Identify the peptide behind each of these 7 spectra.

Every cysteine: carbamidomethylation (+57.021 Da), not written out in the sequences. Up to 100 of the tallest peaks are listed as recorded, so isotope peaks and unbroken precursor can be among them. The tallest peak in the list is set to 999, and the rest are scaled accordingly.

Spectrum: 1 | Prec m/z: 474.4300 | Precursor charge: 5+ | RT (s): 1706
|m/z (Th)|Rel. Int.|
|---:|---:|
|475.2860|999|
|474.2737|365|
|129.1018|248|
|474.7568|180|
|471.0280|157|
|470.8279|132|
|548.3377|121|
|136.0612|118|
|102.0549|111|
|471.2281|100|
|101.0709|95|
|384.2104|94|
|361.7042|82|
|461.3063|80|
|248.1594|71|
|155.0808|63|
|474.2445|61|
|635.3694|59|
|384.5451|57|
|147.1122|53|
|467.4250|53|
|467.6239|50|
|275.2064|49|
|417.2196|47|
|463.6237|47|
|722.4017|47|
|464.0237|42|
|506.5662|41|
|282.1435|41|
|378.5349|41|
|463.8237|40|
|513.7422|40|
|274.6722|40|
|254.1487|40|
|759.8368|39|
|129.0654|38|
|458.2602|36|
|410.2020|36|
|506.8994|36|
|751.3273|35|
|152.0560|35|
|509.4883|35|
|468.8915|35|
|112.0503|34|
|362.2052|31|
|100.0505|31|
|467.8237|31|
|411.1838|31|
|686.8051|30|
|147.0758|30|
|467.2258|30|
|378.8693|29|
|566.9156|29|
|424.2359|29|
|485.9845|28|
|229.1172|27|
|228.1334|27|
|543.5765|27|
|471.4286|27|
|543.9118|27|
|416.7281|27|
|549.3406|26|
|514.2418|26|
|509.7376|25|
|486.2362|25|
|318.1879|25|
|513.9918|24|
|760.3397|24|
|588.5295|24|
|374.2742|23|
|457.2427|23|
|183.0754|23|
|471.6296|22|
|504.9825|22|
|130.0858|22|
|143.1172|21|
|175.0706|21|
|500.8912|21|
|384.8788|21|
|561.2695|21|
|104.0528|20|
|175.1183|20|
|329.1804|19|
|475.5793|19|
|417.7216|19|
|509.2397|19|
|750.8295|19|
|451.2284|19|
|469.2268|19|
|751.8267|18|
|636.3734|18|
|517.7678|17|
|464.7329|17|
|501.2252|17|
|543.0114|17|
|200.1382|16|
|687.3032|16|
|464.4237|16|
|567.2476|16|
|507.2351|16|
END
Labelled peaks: 101.0709 [a1] | 102.0549 [immonium E] | 104.0528 [immonium M] | 129.1018 [y1-H2O] | 130.0858 [y1-NH3] | 147.1122 [y1] | 183.0754 [b2-NH3] | 274.6722 [y5++] | 275.2064 [y2] | 282.1435 [b3-NH3] | 318.1879 [y6++] | 361.7042 [y7++] | 362.2052 [y7++ M+1] | 374.2742 [y3] | 410.2020 [b4-H2O] | 411.1838 [b4-NH3] | 416.7281 [y8-H2O++] | 417.2196 [y8-NH3++] | 417.7216 [y8-NH3++ M+1] | 461.3063 [y4] | 470.8279 [prec-H2O^5] | 471.0280 [prec-NH3^5] | 471.2281 [prec-NH3^5 M+1] | 471.4286 [prec-NH3^5 M+2] | 471.6296 [prec-NH3^5 M+3] | 548.3377 [y5] | 549.3406 [y5 M+1] | 561.2695 [y15+++] | 635.3694 [y6] | 636.3734 [y6 M+1] | 686.8051 [b12-NH3++] | 687.3032 [b12-NH3++ M+1] | 722.4017 [y7] | 750.8295 [b13-H2O++] | 751.3273 [b13-NH3++] | 751.8267 [b13-NH3++ M+1] | 759.8368 [b13++] | 760.3397 [b13++ M+1]
Likeliest peptide: QAVEMKNDKSEEEQSSSSVKK
Confidence: very high
Next best: none
Bond coverage: 9 of 20
Source protein: Heterogeneous nuclear ribonucleoproteins C1/C2 (HNRNPC, P07910)

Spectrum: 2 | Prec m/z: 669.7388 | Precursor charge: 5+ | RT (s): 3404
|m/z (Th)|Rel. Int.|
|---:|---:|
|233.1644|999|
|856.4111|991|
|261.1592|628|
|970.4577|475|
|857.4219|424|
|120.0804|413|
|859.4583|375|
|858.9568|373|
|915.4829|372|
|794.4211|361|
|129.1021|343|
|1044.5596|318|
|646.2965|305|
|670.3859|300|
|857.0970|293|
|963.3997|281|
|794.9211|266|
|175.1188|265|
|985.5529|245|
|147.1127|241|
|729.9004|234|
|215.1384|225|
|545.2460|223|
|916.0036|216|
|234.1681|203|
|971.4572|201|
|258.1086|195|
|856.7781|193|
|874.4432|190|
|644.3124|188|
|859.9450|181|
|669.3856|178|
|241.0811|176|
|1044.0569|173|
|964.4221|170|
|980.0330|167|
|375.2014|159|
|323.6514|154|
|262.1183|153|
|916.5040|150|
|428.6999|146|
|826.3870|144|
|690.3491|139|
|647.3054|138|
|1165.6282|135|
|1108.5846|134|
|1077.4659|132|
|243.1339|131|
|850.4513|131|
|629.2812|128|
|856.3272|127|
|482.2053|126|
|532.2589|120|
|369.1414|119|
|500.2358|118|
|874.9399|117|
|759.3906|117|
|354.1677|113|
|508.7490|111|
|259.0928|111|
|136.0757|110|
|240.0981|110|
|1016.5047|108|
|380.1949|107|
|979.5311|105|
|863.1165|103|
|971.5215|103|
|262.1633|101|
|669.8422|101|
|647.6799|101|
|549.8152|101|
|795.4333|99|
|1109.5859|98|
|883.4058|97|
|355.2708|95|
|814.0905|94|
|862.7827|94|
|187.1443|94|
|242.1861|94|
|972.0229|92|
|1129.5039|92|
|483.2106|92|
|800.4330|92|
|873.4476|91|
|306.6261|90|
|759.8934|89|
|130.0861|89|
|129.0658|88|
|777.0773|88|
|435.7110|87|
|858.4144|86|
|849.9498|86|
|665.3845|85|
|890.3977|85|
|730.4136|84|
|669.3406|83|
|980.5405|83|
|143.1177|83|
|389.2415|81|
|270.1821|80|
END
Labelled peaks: 129.1021 [y1-H2O] | 130.0861 [y1-NH3] | 147.1127 [y1] | 323.6514 [b5++] | 380.1949 [b6++] | 389.2415 [y3] | 435.7110 [b7-NH3++] | 500.2358 [b8-NH3++] | 508.7490 [b8++] | 532.2589 [b4] | 629.2812 [b5-NH3] | 646.2965 [b5] | 647.3054 [b5 M+1] | 665.3845 [y11++] | 729.9004 [y12++] | 759.3906 [b6] | 777.0773 [y19+++] | 794.4211 [y13++] | 794.9211 [y13++ M+1] | 849.9498 [y14-H2O++] | 850.4513 [y14-H2O++ M+1] | 858.9568 [y14++] | 859.4583 [y14++ M+1] | 862.7827 [y21+++] | 863.1165 [y21+++ M+1] | 915.4829 [y15++] | 979.5311 [y16++] | 980.0330 [y16++ M+1] | 980.5405 [y16++ M+2] | 1016.5047 [b8] | 1044.0569 [y17++] | 1044.5596 [y17++ M+1]
Likeliest peptide: KM[+15.9949]QQNIQELEEQLEEEESARQKLQLEK
Confidence: very high
Next best: none
Bond coverage: 13 of 26
Source protein: Myosin-9 (MYH9, P35579)

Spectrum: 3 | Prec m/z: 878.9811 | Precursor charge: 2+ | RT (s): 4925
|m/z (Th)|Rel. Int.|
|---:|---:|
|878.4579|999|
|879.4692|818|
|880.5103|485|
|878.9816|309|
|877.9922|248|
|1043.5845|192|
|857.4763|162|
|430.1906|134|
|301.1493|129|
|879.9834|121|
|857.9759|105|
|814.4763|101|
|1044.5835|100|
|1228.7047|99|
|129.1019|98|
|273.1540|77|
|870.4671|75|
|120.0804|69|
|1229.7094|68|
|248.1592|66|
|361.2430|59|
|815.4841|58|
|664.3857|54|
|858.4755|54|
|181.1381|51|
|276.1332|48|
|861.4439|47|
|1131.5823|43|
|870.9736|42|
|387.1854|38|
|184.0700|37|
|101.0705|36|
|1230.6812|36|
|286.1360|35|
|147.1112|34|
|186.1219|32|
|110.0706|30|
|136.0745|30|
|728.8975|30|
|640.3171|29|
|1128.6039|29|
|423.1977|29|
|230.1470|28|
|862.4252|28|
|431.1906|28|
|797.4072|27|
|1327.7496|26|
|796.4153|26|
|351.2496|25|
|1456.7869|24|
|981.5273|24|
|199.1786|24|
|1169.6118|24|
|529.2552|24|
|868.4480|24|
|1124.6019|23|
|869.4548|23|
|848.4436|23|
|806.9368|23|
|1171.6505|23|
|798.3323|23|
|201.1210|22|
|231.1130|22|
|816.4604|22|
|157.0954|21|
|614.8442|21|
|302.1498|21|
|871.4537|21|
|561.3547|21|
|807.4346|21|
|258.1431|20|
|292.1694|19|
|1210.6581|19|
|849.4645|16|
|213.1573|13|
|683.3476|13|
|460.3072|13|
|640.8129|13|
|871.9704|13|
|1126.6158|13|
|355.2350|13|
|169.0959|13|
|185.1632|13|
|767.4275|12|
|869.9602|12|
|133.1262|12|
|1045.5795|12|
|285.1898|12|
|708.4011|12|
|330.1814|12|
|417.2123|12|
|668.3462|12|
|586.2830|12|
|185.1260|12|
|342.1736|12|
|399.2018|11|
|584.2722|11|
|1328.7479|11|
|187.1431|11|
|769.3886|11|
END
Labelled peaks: 110.0706 [immonium H] | 120.0804 [immonium F] | 129.1019 [y1-H2O] | 147.1112 [y1] | 157.0954 [internal GV] | 184.0700 [b2-H2O] | 185.1632 [internal VL-CO] | 186.1219 [internal GK] | 201.1210 [internal TV] | 213.1573 [internal VL] | 230.1470 [y2-H2O] | 248.1592 [y2] | 273.1540 [a3] | 285.1898 [internal VGK] | 286.1360 [internal GVE] | 301.1493 [b3] | 302.1498 [b3 M+1] | 361.2430 [y3] | 430.1906 [b4] | 431.1906 [b4 M+1] | 460.3072 [y4] | 529.2552 [b5] | 561.3547 [y5] | 586.2830 [b6] | 614.8442 [y11++] | 640.3171 [b12-H2O++] | 640.8129 [b12-H2O++ M+1] | 664.3857 [y12++] | 683.3476 [internal PTHFTV] | 728.8975 [y13++] | 797.4072 [b15-NH3++] | 806.9368 [y15++] | 807.4346 [y15++ M+1] | 870.4671 [prec-NH3++] | 870.9736 [prec-NH3++ M+1] | 878.9816 [prec++] | 1043.5845 [y9] | 1044.5835 [y9 M+1] | 1045.5795 [y9 M+2] | 1228.7047 [y11] | 1229.7094 [y11 M+1] | 1327.7496 [y12] | 1328.7479 [y12 M+1] | 1456.7869 [y13]
Likeliest peptide: [+43.0058]-TGVEVGKPTHFTVLTK
Confidence: very high
Next best: none
Bond coverage: 11 of 15
Source protein: Filamin-C (FLNC, Q14315)

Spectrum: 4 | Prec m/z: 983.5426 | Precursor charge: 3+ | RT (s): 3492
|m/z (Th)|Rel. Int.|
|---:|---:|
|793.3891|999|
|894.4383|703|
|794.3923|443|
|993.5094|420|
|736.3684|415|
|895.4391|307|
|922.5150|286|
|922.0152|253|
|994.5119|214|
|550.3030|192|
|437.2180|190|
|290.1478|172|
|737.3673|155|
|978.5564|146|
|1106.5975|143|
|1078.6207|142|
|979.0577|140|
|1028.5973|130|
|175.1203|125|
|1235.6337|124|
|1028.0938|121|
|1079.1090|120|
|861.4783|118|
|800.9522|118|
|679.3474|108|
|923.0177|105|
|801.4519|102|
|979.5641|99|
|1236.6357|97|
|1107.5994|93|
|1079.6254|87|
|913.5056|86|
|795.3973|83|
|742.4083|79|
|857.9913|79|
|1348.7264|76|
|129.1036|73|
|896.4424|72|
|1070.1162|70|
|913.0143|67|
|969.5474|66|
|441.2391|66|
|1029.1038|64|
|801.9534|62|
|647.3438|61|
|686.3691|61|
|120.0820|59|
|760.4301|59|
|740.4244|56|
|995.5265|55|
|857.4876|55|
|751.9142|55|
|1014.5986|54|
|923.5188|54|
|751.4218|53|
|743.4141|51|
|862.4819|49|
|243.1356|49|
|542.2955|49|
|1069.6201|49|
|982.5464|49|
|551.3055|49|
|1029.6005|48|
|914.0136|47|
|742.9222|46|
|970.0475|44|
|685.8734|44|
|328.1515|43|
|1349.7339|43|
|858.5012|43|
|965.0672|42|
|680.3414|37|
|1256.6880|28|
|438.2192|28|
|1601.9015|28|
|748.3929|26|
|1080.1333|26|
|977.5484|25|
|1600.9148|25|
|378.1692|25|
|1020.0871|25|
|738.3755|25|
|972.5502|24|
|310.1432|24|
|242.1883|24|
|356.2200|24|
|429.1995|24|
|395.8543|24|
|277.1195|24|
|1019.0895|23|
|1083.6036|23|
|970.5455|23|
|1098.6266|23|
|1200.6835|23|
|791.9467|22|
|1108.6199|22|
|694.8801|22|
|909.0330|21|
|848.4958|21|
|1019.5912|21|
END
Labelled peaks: 120.0820 [immonium F] | 175.1203 [y1] | 242.1883 [b2] | 243.1356 [internal EI] | 277.1195 [internal FE] | 290.1478 [y2] | 310.1432 [internal ETP-H2O] | 328.1515 [internal ETP] | 356.2200 [internal LEL] | 378.1692 [internal FET] | 429.1995 [internal ETPT] | 437.2180 [y3] | 438.2192 [y3 M+1] | 441.2391 [internal PTEI] | 550.3030 [y4] | 551.3055 [y4 M+1] | 679.3474 [y5] | 685.8734 [b12-H2O++] | 686.3691 [b12-NH3++] | 694.8801 [b12++] | 736.3684 [y6] | 737.3673 [y6 M+1] | 738.3755 [y6 M+2] | 751.4218 [b13++] | 760.4301 [b6] | 791.9467 [b14-H2O++] | 793.3891 [y7] | 794.3923 [y7 M+1] | 795.3973 [y7 M+2] | 800.9522 [b14++] | 801.4519 [b14++ M+1] | 801.9534 [b14++ M+2] | 848.4958 [b15-H2O++] | 857.4876 [b15++] | 857.9913 [b15++ M+1] | 861.4783 [b7] | 862.4819 [b7 M+1] | 894.4383 [y8] | 895.4391 [y8 M+1] | 896.4424 [y8 M+2] | 913.0143 [b16-H2O++] | 913.5056 [b16-NH3++] | 914.0136 [b16-NH3++ M+1] | 922.0152 [b16++] | 922.5150 [b16++ M+1] | 923.0177 [b16++ M+2] | 923.5188 [b16++ M+3] | 969.5474 [b17-H2O++] | 970.0475 [b17-H2O++ M+1] | 970.5455 [b17-H2O++ M+2] | 977.5484 [prec-H2O+++] | 978.5564 [b17++] | 979.0577 [b17++ M+1] | 979.5641 [b17++ M+2] | 993.5094 [y9] | 994.5119 [y9 M+1] | 1019.0895 [b18-H2O++] | 1019.5912 [b18-H2O++ M+1] | 1020.0871 [b18-H2O++ M+2] | 1028.0938 [b18++] | 1028.5973 [b18++ M+1] | 1029.1038 [b18++ M+2] | 1029.6005 [b18++ M+3] | 1069.6201 [b19-H2O++] | 1070.1162 [b19-H2O++ M+1] | 1078.6207 [b19++] | 1106.5975 [y10] | 1107.5994 [y10 M+1] | 1235.6337 [y11] | 1236.6357 [y11 M+1] | 1348.7264 [y12] | 1349.7339 [y12 M+1]
Likeliest peptide: LKEIFETPTEISLVLELVTGGELFDR
Confidence: very high
Next best: none
Bond coverage: 17 of 25
Source protein: Calcium/calmodulin-dependent protein kinase type IV (CAMK4, Q16566)

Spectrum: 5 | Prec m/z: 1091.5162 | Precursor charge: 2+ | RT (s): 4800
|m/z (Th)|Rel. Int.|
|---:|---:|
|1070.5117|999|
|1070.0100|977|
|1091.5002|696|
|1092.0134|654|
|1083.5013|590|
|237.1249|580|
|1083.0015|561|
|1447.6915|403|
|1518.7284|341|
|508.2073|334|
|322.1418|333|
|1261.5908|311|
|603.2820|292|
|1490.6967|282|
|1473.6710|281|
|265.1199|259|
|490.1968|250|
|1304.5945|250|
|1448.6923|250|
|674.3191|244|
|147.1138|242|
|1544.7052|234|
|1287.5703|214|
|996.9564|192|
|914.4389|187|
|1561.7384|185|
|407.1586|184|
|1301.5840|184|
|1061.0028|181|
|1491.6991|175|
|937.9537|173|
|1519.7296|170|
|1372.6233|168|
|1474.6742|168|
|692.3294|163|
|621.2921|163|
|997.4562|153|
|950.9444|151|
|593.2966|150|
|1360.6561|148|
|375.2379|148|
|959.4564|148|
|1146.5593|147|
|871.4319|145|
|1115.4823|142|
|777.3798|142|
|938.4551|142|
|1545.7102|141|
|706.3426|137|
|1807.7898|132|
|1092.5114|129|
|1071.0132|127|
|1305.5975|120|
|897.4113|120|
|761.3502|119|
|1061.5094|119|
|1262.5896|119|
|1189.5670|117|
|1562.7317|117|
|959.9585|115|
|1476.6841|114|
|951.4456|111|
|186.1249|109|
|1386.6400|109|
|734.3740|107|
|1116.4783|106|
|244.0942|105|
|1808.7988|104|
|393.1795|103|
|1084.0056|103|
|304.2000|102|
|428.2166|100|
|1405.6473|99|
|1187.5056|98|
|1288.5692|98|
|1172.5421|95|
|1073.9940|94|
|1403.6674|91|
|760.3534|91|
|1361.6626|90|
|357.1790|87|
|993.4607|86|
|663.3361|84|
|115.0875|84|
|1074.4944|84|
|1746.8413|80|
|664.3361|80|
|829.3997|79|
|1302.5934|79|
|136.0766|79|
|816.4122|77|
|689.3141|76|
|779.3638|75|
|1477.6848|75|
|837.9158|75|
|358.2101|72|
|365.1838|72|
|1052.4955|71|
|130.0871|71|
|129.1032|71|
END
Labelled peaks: 129.1032 [y1-H2O] | 130.0871 [y1-NH3] | 136.0766 [immonium Y] | 147.1138 [y1] | 237.1249 [a2] | 244.0942 [internal GAD] | 265.1199 [b2] | 304.2000 [y2] | 322.1418 [b3] | 357.1790 [internal GADL] | 358.2101 [y3-NH3] | 365.1838 [a4] | 375.2379 [y3] | 393.1795 [b4] | 407.1586 [internal YGAD] | 490.1968 [b5-H2O] | 508.2073 [b5] | 593.2966 [a6] | 603.2820 [b6-H2O] | 621.2921 [b6] | 664.3361 [a7] | 674.3191 [b7-H2O] | 689.3141 [y6-NH3] | 692.3294 [b7] | 706.3426 [y6] | 760.3534 [y7-NH3] | 761.3502 [b8-H2O] | 777.3798 [y7] | 779.3638 [b8] | 829.3997 [y15-NH3++] | 837.9158 [y15++] | 897.4113 [y8-NH3] | 914.4389 [y8] | 950.9444 [y18-NH3++] | 951.4456 [y18-NH3++ M+1] | 959.4564 [y18++] | 959.9585 [y18++ M+1] | 993.4607 [b10] | 1083.0015 [prec-NH3++] | 1083.5013 [prec-NH3++ M+1] | 1084.0056 [prec-NH3++ M+2] | 1172.5421 [y10-NH3] | 1189.5670 [y10] | 1287.5703 [y11-NH3] | 1288.5692 [y11-NH3 M+1] | 1304.5945 [y11] | 1305.5975 [y11 M+1] | 1386.6400 [y12-NH3] | 1403.6674 [y12] | 1405.6473 [b13] | 1448.6923 [a14] | 1473.6710 [y13-NH3] | 1474.6742 [y13-NH3 M+1] | 1476.6841 [b14] | 1477.6848 [b14 M+1] | 1490.6967 [y13] | 1491.6991 [y13 M+1] | 1544.7052 [y14-NH3] | 1545.7102 [y14-NH3 M+1] | 1561.7384 [y14] | 1562.7317 [y14 M+1] | 1807.7898 [b17] | 1808.7988 [b17 M+1]
Likeliest peptide: TYGADLASVDFQHASEDAR[+0.9840]K
Confidence: very high
Next best: none
Bond coverage: 15 of 19
Source protein: Leukocyte elastase inhibitor (SERPINB1, P30740)

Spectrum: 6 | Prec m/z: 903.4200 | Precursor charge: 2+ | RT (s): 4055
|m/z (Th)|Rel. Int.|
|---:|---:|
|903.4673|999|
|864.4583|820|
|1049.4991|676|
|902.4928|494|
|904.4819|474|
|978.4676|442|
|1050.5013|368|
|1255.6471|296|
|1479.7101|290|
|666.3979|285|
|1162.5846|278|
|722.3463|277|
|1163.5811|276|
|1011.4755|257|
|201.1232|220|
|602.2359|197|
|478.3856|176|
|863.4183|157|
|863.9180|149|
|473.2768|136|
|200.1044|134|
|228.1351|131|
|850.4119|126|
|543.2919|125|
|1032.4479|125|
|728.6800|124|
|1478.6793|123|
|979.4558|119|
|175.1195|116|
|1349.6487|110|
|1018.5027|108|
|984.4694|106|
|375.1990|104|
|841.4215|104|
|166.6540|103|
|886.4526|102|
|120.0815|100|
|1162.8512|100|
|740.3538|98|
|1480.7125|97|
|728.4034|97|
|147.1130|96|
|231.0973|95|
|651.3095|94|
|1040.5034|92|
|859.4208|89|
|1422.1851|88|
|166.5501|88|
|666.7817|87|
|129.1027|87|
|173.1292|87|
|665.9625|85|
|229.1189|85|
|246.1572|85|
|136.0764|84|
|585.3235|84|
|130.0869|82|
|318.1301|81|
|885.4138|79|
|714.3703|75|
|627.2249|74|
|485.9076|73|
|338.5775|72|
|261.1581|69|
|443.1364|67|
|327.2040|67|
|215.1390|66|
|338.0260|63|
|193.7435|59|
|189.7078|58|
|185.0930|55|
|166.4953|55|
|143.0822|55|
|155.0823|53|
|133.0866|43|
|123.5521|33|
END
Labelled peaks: 120.0815 [immonium F] | 175.1195 [y1] | 200.1044 [b2] | 246.1572 [y2] | 375.1990 [y3] | 627.2249 [b6-NH3] | 651.3095 [y5] | 722.3463 [y6] | 850.4119 [y7] | 978.4676 [y8] | 1049.4991 [y9] | 1050.5013 [y9 M+1] | 1162.5846 [y10] | 1163.5811 [y10 M+1]
Likeliest peptide: AQQ[+0.9840]EDALAQQAFEEAR
Confidence: high
Next best: AQ[+0.9840]QEDALAQQAFEEAR, very low
The site of the modification is ambiguous.
Bond coverage: 10 of 15
Source protein: Core-binding factor subunit beta (CBFB, Q13951)

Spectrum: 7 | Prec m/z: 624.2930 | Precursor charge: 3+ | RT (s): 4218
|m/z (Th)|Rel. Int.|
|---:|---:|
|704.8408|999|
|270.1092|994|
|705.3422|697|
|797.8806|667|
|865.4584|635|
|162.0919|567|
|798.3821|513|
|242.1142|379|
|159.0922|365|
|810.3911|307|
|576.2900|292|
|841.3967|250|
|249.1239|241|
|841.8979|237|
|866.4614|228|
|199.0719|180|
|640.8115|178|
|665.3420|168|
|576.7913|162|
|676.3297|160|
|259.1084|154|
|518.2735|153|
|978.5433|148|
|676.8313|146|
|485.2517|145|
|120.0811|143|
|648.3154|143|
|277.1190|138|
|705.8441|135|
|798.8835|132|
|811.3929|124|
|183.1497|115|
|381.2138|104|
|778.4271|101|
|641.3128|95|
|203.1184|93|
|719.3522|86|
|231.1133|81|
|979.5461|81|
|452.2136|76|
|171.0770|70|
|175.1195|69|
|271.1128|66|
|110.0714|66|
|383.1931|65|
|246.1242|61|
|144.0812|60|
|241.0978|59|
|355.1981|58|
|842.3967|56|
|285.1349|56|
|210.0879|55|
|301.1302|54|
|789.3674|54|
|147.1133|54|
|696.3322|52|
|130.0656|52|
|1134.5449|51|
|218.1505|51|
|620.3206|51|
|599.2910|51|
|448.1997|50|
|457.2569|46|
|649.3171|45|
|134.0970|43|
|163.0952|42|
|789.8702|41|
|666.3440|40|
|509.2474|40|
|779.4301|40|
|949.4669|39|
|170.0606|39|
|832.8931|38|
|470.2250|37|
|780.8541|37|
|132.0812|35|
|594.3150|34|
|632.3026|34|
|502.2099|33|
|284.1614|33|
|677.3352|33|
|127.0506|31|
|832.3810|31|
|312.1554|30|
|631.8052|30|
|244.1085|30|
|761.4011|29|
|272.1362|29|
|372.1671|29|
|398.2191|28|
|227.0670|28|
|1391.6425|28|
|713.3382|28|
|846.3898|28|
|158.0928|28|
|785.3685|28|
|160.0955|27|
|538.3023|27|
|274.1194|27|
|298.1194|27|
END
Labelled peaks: 120.0811 [immonium F] | 158.0928 [y1-NH3] | 159.0922 [immonium W] | 160.0955 [immonium W M+1] | 162.0919 [a1] | 163.0952 [a1 M+1] | 175.1195 [y1] | 244.1085 [internal WG] | 246.1242 [internal SW-CO] | 249.1239 [a2] | 259.1084 [b2-H2O] | 272.1362 [y3-NH3] | 274.1194 [internal SW] | 277.1190 [b2] | 502.2099 [b4-H2O] | 509.2474 [y5] | 576.2900 [y11++] | 576.7913 [y11++ M+1] | 631.8052 [y12-H2O++] | 632.3026 [y12-NH3++] | 640.8115 [y12++] | 641.3128 [y12++ M+1] | 676.3297 [y13++] | 676.8313 [y13++ M+1] | 677.3352 [y13++ M+2] | 696.3322 [y14-NH3++] | 704.8408 [y14++] | 705.3422 [y14++ M+1] | 705.8441 [y14++ M+2] | 713.3382 [y7] | 789.3674 [y15-NH3++] | 789.8702 [y15-NH3++ M+1] | 797.8806 [y15++] | 798.3821 [y15++ M+1] | 798.8835 [y15++ M+2] | 810.3911 [y8] | 811.3929 [y8 M+1] | 841.3967 [y16++] | 841.8979 [y16++ M+1] | 842.3967 [y16++ M+2] | 949.4669 [y9-NH3] | 1134.5449 [y11-NH3] | 1391.6425 [y14-NH3]
Likeliest peptide: [+42.0106]-FSWGAEGQRPGFGYGGR
Confidence: very high
Next best: none
Bond coverage: 10 of 16
Source protein: Myelin basic protein (MBP, P02686)

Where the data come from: Source species: Homo sapiens. Proteins were cut into peptides with trypsin. Dissociation method: HCD.